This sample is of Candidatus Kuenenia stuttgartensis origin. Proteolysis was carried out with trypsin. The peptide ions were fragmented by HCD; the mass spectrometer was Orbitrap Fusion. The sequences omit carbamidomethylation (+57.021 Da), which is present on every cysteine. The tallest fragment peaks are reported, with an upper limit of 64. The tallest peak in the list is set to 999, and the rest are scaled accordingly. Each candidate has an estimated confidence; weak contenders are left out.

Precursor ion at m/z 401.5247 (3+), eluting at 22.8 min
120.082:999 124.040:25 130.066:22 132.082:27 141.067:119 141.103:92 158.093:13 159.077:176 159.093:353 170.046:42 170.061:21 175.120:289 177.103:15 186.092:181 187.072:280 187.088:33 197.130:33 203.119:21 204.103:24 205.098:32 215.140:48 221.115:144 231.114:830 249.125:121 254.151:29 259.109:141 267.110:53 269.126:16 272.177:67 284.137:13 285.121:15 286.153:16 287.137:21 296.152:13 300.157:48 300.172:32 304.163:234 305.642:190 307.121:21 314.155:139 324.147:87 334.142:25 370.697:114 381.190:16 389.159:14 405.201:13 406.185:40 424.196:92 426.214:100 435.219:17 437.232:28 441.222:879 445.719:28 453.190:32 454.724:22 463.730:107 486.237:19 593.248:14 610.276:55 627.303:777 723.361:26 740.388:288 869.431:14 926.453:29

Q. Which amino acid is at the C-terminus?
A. Arginine, R.

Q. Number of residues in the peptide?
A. Residue count: 9.

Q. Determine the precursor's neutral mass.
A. 1201.552 Da, found by subtracting 1.00728 from the m/z and multiplying the difference by 3.

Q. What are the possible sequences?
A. {"EFGELWHER": 0.99}

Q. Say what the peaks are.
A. {"y1+": 175.120, "y2+": 304.163, "y3+": 441.222, "y3++": 221.115, "y4+": 627.303, "y4++": 314.155, "y5+": 740.388, "y5++": 370.697, "y6+": 869.431, "y6++": 435.219, "y7+": 926.453, "y7++": 463.730, "b3+": 334.142, "y1-NH3+": 158.093, "y2-H2O+": 286.153, "y2-NH3+": 287.137, "y3-NH3+": 424.196, "y4-NH3+": 610.276, "y4-NH3++": 305.642, "y5-NH3+": 723.361, "y6-H2O++": 426.214, "y7-H2O++": 454.724, "b2-H2O+": 259.109, "a2+": 249.125, "internal GE-CO": 159.077, "internal FG-CO": 177.103, "internal GE": 187.072, "internal FG": 205.098, "internal HE": 267.110, "internal LW-CO": 272.177, "internal WH-CO": 296.152, "internal GEL": 300.157, "internal LW": 300.172, "internal WH": 324.147, "internal LWH": 437.232, "internal WHE": 453.190, "internal GELW": 486.237, "immonium F": 120.082, "immonium W": 159.093}

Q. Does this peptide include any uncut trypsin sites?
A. None were missed.

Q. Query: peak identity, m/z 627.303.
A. The peak at m/z 627.303 comes from y4+, that is, the last 4 residues (WHER), charge 1+.